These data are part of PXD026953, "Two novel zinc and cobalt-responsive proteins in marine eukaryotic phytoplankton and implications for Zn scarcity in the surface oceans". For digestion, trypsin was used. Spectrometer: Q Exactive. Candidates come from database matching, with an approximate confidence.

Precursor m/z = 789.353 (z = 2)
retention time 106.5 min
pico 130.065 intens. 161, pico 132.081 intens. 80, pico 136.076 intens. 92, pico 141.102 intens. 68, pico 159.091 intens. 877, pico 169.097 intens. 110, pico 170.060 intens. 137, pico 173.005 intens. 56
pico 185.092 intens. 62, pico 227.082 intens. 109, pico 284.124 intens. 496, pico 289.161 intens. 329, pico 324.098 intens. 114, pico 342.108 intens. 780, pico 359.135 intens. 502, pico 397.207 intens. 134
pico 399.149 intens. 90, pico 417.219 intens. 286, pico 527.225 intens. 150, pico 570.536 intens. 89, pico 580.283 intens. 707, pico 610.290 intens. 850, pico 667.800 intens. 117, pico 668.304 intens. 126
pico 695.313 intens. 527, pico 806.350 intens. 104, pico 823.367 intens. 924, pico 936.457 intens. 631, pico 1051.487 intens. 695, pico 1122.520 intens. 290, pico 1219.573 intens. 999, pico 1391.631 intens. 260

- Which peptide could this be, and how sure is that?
  1) WGDPADLQDYQGGR (confidence 99%)

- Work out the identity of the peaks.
  136.076 -> imm Y, 141.102 -> internal PA-CO, 159.091 -> imm W, 169.097 -> internal PA, 284.124 -> internal DPA, 289.161 -> y_3, 359.135 -> b_3, 397.207 -> internal PADL, 399.149 -> internal DPAD, 417.219 -> y_4, 527.225 -> b_5, 580.283 -> y_5, 610.290 -> y_11++, 667.800 -> y_12++, 668.304 -> y_12++ isotope, 695.313 -> y_6, 806.350 -> y_7-NH3, 823.367 -> y_7, 936.457 -> y_8, 1051.487 -> y_9, 1122.520 -> y_10, 1219.573 -> y_11, 1391.631 -> y_13

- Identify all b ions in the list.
  b3 and b5.

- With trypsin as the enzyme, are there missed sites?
  Missed cleavages: none.

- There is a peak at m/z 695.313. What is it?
  m/z 695.313 is assigned as y_6, that is, the last 6 residues (DYQGGR), charge 1+.